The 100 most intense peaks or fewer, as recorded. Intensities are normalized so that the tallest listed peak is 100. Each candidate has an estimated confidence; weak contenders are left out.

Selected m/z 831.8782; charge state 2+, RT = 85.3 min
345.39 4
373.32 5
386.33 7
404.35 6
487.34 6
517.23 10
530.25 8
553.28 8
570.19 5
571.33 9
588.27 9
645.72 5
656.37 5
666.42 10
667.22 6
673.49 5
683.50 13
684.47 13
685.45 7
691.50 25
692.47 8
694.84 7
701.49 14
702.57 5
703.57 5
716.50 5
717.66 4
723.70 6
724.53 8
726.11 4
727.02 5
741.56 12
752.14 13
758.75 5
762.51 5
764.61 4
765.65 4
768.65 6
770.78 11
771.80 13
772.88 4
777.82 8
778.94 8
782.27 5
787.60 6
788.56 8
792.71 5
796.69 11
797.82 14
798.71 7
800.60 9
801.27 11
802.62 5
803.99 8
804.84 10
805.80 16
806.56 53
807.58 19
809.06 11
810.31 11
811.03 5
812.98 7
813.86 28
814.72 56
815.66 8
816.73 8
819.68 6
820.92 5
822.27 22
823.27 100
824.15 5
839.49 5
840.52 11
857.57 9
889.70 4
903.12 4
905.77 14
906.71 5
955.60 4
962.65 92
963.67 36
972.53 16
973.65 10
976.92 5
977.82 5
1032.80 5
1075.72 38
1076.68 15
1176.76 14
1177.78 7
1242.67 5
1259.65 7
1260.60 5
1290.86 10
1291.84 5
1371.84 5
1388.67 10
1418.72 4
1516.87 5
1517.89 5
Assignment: C(cam)PDNTLGVDC(pam)IEQK
Posterior probability: 90%
Modified residues: carbamidomethylation on C1 and propionamide on C10
Elemental formula: C67H111N19O26S2
Error: +1.8 ppm
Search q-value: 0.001
Species: Homo sapiens
Observed mass: 1661.742 Da
Stretches of unproven order: P2-D3, G7-V8, C10-I11
Marked peaks:
precursor-H2O(2+): 823.27
y8: 962.65
y6: 806.56
y9: 1075.72
y8 iso1: 963.67
y5: 691.50
y6 iso1: 807.58
b9: 972.53
y9 iso1: 1076.68
y10: 1176.76
b6: 701.49
y13(2+): 752.14
b6-NH3: 684.47
b6-H2O: 683.50
b8-NH3: 840.52
b12: 1388.67
y11: 1290.86
b9 iso1: 973.65
b5-NH3: 571.33
b8: 857.57
b5: 588.27
y5 iso1: 692.47
y6-H2O: 788.56
y3-H2O: 386.33
y10 iso1: 1177.78
b6-NH3 iso1: 685.45
b11: 1259.65
y3: 404.35
b4: 487.34
b6 iso1: 702.57
b11-NH3: 1242.67
y11 iso1: 1291.84
b13 iso1: 1517.89
b8-H2O: 839.49
b3: 373.32
b13: 1516.87
b11 iso1: 1260.60
a3: 345.39
b9-NH3: 955.60

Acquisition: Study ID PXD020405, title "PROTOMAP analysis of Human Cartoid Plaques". Organism of origin: Homo sapiens. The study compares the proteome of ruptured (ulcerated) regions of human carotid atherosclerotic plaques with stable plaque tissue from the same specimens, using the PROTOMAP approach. The sample: material: carotid atherosclerotic plaque tissue; clinical group: carotid atherosclerosis; method: SDS-PAGE in-gel tryptic digest, label-free LC-MS/MS; fraction: gel band 3. For digestion, trypsin was used. The technique used to fragment the peptides was CID. Fragment tolerance: 0.5 m/z.